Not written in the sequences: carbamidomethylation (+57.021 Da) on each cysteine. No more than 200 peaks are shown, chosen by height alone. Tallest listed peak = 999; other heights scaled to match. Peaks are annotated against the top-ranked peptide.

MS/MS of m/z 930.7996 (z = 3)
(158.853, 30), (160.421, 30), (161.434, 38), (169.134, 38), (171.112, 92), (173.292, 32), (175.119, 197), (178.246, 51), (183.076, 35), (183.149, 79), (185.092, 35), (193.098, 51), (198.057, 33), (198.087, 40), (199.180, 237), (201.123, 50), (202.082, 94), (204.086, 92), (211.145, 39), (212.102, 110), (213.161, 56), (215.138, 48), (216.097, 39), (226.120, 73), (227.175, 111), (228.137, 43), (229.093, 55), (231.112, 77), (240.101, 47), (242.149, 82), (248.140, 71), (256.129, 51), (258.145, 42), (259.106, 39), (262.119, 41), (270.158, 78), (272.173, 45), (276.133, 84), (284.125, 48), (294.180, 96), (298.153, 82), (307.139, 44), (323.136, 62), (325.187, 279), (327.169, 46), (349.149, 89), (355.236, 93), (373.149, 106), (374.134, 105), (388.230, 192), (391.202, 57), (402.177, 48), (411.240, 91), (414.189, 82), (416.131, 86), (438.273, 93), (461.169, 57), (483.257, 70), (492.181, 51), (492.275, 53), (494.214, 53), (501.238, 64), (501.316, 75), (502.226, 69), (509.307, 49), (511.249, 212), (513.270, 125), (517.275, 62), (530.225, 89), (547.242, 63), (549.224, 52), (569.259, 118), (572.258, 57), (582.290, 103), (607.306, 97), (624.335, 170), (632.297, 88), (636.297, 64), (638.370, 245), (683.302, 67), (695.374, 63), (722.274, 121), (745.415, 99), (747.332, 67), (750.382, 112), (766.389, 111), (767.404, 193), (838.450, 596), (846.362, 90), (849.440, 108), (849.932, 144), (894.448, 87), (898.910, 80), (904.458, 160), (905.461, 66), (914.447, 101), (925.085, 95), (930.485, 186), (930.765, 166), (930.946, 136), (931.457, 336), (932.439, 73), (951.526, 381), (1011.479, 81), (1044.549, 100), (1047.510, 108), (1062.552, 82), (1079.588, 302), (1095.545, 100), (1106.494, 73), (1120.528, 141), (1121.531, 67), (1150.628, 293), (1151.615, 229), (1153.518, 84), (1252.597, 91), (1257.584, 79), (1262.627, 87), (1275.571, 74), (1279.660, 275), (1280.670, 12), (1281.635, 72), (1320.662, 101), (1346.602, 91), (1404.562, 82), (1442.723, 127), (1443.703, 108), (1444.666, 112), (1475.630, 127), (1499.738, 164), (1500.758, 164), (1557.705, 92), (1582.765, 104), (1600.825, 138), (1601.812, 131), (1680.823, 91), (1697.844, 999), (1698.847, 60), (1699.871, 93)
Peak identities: y1 (175.119), y4 (388.230), y5 (501.316), y6 (638.370), y7 (767.404), y8 (838.450), y9 (951.526), y10 (1079.588), y11 (1150.628), y12 (1279.660), y13 (1442.723), y14 (1499.738), y14++ (750.382), y15 (1600.825), y16 (1697.844), y16++ (849.440), b2 (227.175), b3 (355.236), y10-NH3 (1062.552), y12-NH3 (1262.627), y15-H2O (1582.765), y16-NH3 (1680.823), y17-H2O++ (904.458), a2 (199.180), internal LG (171.112), internal SN (202.082), internal QP (226.120), internal IQ (242.149), internal QF-CO (248.140), internal PTG (256.129), internal NF (262.119), internal QF (276.133), internal SNF (349.149), y12 13C (1280.670), y16 13C (1698.847)
Proposed sequence: LIQFDSNFQPTGYEAQIAEHLGGVR (confidence 0.99)
Mods: none
Calculated mass: 2789.3773 Da
Precursor mass error: -0.1 ppm
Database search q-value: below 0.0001
Measured neutral mass: 2789.377 Da
Order not shown by the fragments: F4-Q9, G22-V24

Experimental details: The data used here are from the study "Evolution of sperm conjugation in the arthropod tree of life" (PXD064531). Experimental condition: organism: Cuerna striata; material: spermatostyles (pooled from several males); extract: SDS-PAGE gel slice, in-gel tryptic digest; fraction: gel slice 2. Digestion enzyme: trypsin. Which instrument? Orbitrap Fusion Lumos.